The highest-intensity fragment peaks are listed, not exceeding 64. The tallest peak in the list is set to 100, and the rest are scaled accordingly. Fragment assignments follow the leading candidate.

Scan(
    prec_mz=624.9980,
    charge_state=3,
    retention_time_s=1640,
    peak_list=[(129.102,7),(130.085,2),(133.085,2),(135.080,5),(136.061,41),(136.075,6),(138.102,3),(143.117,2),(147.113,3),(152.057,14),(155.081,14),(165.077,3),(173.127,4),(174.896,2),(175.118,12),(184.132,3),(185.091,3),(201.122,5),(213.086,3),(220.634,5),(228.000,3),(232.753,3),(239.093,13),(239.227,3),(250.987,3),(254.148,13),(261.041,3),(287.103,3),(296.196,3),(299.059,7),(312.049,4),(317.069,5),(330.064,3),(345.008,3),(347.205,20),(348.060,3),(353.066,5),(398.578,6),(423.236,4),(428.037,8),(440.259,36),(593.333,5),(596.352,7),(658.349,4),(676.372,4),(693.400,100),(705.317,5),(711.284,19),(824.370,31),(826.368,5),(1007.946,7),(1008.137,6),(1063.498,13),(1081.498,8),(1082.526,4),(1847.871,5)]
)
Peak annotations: 155.08 [PG internal] | 173.13 [LS-CO internal] | 175.12 [y_1] | 201.12 [LS internal] | 220.63 [y_4++] | 254.15 [GVP internal] | 347.21 [y_7++] | 423.24 [y_4-NH3] | 440.26 [y_4] | 596.35 [y_6] | 676.37 [y_7-NH3] | 693.40 [y_7] | 711.28 [b_7] | 824.37 [b_8] | 1063.50 [b_11-H2O] | 1081.50 [b_11]
Candidate: [Formyl]-HNGGM[Oxidation]GLLLSGVPGVPPAR
Estimated probability: 0.35
Observed mass: 1871.972 Da

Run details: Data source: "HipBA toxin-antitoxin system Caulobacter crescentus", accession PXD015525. The sample was sourced from Caulobacter vibrioides NA1000. Protease for the digest: trypsin. MS2 spectra: HCD, acquired on Q Exactive.